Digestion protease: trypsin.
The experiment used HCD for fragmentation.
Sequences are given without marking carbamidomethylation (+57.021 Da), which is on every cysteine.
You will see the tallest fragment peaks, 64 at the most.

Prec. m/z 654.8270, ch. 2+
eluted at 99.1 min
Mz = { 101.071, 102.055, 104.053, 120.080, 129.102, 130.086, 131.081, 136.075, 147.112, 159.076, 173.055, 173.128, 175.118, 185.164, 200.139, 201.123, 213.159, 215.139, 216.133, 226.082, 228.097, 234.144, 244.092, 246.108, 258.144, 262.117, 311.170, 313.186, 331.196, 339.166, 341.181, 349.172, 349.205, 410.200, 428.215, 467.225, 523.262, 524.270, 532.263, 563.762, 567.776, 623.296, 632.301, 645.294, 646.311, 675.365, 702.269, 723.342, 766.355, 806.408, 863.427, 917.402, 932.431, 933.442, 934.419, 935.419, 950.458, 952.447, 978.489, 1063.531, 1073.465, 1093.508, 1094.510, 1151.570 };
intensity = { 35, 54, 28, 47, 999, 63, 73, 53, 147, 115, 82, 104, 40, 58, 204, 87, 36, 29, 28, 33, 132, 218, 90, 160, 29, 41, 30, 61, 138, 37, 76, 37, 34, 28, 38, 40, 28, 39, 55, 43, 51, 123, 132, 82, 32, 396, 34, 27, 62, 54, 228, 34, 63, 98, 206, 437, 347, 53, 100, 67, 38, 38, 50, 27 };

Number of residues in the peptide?
Residues: 14.

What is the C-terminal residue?
K = lysine.

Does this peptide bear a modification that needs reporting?
None to report.

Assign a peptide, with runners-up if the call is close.
SASLSGMPTGATTK
Match probability: 0.99

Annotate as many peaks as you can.
y1 = 147.112; y3 = 349.205; y7 = 675.365; y8 = 806.408; y9 = 863.427; y10 = 950.458; b2 = 159.076; b3 = 246.108; y1-H2O = 129.102; y1-NH3 = 130.086; y3-H2O = 331.196; y10-NH3++ = 467.225; b3-H2O = 228.097; b4-H2O = 341.181; b5-H2O = 428.215; a2 = 131.081; prec-NH3++ = 646.311; internal-LSG = 258.144; imm. M = 104.053

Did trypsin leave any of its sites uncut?
There are none.

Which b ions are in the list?
b2 and b3.